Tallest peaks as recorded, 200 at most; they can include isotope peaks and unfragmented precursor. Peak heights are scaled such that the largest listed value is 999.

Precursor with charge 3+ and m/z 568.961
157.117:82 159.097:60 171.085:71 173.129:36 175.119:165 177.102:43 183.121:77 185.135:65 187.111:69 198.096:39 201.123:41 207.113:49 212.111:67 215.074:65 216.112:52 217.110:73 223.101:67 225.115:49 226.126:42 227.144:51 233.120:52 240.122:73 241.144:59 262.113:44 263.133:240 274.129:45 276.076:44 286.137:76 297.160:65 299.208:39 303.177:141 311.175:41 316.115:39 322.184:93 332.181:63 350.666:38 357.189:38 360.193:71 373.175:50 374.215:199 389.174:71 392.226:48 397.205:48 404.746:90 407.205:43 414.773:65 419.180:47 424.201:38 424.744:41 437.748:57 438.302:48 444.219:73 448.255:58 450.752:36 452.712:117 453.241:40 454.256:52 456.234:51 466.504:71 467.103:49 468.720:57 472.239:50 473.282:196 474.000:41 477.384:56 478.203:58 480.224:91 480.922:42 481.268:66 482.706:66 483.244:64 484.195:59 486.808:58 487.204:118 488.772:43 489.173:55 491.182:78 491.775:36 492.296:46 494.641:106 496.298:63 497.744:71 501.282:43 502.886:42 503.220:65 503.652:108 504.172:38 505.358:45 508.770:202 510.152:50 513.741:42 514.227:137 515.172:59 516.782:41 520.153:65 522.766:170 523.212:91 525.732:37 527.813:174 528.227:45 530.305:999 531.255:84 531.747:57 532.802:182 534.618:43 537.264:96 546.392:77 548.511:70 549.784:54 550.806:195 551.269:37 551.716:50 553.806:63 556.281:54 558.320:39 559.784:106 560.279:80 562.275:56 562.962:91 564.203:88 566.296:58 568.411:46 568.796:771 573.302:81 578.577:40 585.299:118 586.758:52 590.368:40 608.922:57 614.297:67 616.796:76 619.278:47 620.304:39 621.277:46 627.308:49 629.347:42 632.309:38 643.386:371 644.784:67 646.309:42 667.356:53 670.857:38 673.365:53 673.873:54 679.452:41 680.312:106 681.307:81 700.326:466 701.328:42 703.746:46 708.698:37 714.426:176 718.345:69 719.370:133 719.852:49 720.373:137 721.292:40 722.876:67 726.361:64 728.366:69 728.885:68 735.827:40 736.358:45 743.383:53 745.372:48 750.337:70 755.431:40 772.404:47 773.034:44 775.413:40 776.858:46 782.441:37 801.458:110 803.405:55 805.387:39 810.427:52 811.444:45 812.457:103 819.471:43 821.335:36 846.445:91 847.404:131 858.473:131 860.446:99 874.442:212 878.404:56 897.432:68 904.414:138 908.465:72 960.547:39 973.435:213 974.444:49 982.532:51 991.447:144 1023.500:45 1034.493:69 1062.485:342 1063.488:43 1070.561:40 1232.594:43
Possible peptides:
1. REDLADFGSALGVAQR, very strong
Formula: C72H117N23O25 | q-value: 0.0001
Peak annotations: 175.119 y_1, 303.177 y_2, 350.666 b_6++, 357.189 y_3-NH3, 374.215 y_3, 392.226 y_8-H2O++, 424.201 b_7++, 452.712 b_8++, 473.282 y_4, 530.305 y_5, 531.747 b_10++, 562.962 precursor-H2O+++, 585.299 b_5, 616.796 b_12++, 643.386 y_6, 700.326 b_6, 701.328 b_6 isotope, 714.426 y_7, 801.458 y_8, 858.473 y_9, 904.414 b_8, 973.435 b_9-H2O, 974.444 b_9-H2O isotope, 991.447 b_9, 1034.493 a_10, 1062.485 b_10, 1063.488 b_10 isotope, 1232.594 b_12

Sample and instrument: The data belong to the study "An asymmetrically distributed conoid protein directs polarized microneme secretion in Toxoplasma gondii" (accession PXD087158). The sample was sourced from Toxoplasma gondii ME49. Sample conditions: extract: streptavidin enrichment of biotinylated proteins, in-gel tryptic digest. Enzyme used for proteolysis: trypsin.